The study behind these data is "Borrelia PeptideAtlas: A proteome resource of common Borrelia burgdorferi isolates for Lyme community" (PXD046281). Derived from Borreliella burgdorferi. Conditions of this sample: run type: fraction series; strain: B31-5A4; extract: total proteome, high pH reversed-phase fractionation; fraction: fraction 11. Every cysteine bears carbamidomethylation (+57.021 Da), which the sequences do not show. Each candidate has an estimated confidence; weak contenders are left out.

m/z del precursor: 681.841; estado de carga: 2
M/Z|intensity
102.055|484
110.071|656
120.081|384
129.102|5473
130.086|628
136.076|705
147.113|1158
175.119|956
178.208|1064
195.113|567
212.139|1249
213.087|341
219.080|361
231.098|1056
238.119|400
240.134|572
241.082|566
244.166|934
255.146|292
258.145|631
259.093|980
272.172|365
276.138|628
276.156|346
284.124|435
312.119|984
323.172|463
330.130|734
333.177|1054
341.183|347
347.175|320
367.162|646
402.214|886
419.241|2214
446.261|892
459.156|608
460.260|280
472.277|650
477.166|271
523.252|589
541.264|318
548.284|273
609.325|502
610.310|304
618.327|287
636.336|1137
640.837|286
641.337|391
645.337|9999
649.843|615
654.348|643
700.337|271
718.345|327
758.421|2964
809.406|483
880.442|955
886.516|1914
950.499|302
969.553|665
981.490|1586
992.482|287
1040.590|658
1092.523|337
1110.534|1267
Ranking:
1. EEAM(ox)KIPEPFR, probability 0.99
PTMs: oxidation on M4
Chemical formula: C60H95N15O19S
Cleavages seen: 8 of 10
Fragment assignments: 102.055 a1 | 120.081 immonium F | 175.119 y1 | 219.080 int. AM(ox) | 231.098 a2 | 241.082 b2-H2O | 259.093 b2 | 276.138 int. M(ox)K | 312.119 b3-H2O | 323.172 y5^2+ | 330.130 b3 | 347.175 int. AM(ox)K | 402.214 y3-NH3 | 419.241 y3 | 459.156 b4-H2O | 460.260 int. AM(ox)KI | 477.166 b4 | 541.264 b5-CH4SO | 548.284 y4 | 645.337 y5 | 649.843 parent-CH4SO^2+ | 654.348 b6-CH4SO | 700.337 b6-H2O | 718.345 b6 | 758.421 y6 | 880.442 b8-CH4SO | 886.516 y7 | 969.553 y8-CH4SO | 1040.590 y9-CH4SO